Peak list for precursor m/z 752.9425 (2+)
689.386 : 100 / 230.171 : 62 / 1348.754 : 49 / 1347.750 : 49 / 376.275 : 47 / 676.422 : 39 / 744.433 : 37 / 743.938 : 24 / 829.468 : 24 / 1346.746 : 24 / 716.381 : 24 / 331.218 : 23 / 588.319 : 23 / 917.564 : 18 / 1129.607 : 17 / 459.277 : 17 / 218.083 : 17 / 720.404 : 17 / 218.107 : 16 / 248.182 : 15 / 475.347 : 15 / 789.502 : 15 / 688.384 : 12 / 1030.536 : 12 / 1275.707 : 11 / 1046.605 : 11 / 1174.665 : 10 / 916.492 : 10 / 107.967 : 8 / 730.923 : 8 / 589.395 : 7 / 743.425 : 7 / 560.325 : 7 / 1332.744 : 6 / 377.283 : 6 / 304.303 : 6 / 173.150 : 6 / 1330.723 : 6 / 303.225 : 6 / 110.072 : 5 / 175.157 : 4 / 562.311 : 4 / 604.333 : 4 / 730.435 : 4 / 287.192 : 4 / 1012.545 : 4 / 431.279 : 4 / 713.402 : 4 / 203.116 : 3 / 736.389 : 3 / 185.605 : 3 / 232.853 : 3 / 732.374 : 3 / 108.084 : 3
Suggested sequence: (+229.16)-TQEQISNVK(+229.16)
Conf.: 99%
Modified residues: a TMT 6/10/11-plex tag on the N-terminus and a TMT 6/10/11-plex tag on K9
Chemical formula: C59[13C]8H115N15[15N]2O21
Calculated mass: 1503.8663 Da
Precursor mass error: +2.8 ppm
Matched intensity: 54%
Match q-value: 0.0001
Organism: Rattus norvegicus
Measured neutral mass: 1503.870 Da
Order taken from the database: none
Ions assigned: 376.275 y(1), 475.347 y(2), 589.395 y(3), 676.422 y(4), 789.502 y(5), 917.564 y(6), 1046.605 y(7), 1174.665 y(8), 331.218 b(1), 459.277 b(2), 588.319 b(3), 716.381 b(4), 829.468 b(5), 916.492 b(6), 1030.536 b(7), 1129.607 b(8), 303.225 a(1), 431.279 a(2), 560.325 a(3), 688.384 a(4), 743.938 precursor-H2O(2+), 744.433 precursor-NH3(2+), 230.171 intact tag

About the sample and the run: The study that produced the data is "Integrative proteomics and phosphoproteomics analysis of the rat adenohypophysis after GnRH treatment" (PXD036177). Derived from Rattus norvegicus. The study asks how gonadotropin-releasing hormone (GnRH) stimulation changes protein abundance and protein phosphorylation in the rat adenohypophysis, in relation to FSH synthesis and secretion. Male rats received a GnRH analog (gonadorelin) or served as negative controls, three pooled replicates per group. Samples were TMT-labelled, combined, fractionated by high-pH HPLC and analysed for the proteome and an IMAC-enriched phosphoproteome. Conditions of this sample: material: adenohypophysis; multiplexed conditions: negative control and GnRH (gonadorelin) treated. The protease used was trypsin. Spectra were recorded on Q Exactive HF using HCD fragmentation.